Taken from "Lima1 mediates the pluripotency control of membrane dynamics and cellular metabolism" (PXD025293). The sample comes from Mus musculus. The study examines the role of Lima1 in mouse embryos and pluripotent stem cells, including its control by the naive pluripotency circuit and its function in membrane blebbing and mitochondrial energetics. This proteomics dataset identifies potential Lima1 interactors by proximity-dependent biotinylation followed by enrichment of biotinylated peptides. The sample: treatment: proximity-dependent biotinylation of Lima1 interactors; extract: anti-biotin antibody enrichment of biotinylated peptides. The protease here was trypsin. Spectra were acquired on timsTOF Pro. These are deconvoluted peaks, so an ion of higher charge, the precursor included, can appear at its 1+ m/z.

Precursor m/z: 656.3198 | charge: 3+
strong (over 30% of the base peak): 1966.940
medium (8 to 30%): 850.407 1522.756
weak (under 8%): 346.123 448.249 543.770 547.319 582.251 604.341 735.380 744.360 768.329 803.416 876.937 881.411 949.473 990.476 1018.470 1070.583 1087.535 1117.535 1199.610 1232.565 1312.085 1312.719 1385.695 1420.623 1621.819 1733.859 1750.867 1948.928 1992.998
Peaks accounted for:
448.249	y4
547.319	y5
604.341	y6
735.380	y7
850.407	y8
949.473	y9
543.770	y10^2
1199.610	y11
1385.695	y12
1522.756	y13
1621.819	y14
1750.867	y15
346.123	b3
582.251	b5
768.329	b6
881.411	b7
1018.470	b8
1117.535	b9
1232.565	b10
1420.623	b12
990.476	a8
1966.940	precursor
What it could be: {"SEEVHWLHVDMGVSSVR": "firm, 99%"}
Modified residues: none
Chemical formula: C85H131N25O27S
Mass error: +0.4 ppm
Intensity explained: 91%
Bond coverage: 12 of 16
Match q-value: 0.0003
Protein's organism: Mus musculus
Residues whose order the peaks leave open: S1-E2, S14-R17